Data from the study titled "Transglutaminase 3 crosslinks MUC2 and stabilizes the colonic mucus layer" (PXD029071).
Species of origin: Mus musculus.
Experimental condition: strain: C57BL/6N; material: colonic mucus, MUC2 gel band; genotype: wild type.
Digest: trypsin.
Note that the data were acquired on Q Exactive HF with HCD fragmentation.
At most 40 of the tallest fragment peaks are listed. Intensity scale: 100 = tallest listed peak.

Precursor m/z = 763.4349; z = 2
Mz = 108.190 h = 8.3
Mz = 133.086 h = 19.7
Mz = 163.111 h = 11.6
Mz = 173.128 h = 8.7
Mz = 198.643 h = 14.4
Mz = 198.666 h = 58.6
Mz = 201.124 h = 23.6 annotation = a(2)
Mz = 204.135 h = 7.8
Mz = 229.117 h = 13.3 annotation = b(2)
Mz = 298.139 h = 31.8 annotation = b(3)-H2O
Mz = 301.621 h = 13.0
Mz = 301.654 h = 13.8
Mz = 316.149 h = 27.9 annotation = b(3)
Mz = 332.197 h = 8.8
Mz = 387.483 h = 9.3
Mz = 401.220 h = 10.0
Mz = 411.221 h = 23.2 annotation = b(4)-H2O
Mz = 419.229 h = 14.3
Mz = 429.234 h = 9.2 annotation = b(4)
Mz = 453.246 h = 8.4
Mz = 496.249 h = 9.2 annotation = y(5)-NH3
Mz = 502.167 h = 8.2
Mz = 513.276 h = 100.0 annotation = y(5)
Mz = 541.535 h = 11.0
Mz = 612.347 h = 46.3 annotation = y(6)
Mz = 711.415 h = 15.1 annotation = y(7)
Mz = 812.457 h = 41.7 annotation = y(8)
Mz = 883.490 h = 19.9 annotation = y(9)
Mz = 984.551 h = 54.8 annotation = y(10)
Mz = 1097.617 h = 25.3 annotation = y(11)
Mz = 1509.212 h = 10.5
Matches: {"DLSLLTATVVPPSGR": 0.99}
Modified residues: none
Share of listed intensity explained: 65%
Bonds covered: 9 of 14
Source protein: Filamin-A (Flna, Q8BTM8)
Species: Mus musculus
Neutral mass: 1524.855 Da
Termini: one end was not made by the enzyme
Order not shown by the fragments: D1-L2, P11-R15